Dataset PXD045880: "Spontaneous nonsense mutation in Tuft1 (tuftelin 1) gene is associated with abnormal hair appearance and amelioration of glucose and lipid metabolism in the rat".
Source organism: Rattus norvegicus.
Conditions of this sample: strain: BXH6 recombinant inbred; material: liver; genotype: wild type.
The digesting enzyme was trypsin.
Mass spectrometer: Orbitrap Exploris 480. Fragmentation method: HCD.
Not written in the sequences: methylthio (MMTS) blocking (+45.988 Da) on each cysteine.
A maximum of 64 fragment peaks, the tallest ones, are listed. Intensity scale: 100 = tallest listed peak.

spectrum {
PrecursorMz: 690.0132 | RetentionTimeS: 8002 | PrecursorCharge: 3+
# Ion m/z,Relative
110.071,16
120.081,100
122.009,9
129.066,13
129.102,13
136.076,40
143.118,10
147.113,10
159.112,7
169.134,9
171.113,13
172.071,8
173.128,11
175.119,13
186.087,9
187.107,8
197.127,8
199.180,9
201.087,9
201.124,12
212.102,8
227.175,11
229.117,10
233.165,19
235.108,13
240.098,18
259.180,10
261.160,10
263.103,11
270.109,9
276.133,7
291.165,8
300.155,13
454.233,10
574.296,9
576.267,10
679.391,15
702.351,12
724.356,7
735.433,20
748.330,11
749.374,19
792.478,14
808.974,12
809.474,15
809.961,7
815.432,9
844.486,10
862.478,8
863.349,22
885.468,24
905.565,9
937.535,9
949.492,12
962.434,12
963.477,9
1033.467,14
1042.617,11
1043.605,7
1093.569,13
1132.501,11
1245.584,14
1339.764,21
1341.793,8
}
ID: FIGLESIFQAVDYMYSGK (prob. 90%)
Modifications: none
Elemental formula: C97H142N20O28S
Precursor error: +7.5 ppm
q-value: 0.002
Measured neutral mass: 2067.018 Da
Residues whose order the peaks leave open: F1-I2, G3-Q9, Y13-M14, S16-G17
Fragment annotation:
ion	m/z
y1	147.113
y3	291.165
y4	454.233
y6	748.330
y7	863.349
y8	962.434
y9	1033.467
b2	261.160
y1-H2O	129.102
y2-NH3	187.107
y12-H2O^2+	702.351
a2	233.165
int. GLE	300.155
immonium F	120.081
immonium Y	136.076